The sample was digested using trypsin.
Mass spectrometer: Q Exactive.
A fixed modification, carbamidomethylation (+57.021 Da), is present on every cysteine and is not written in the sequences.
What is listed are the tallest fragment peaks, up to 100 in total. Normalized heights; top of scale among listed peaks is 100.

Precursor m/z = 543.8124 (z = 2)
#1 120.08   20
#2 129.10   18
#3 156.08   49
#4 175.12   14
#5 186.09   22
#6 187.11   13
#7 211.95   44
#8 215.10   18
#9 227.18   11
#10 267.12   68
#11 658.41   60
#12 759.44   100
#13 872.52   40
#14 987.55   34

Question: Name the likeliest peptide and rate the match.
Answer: VDITIQIER
Chance of being right: 0.99

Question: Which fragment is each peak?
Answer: [(175.12, "y_1+"), (759.44, "y_6+"), (872.52, "y_7+"), (987.55, "y_8+"), (215.10, "b_2+"), (187.11, "a_2+")]

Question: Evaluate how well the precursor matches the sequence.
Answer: Using the theoretical m/z of 543.8113, one obtains an error of +2.0 ppm.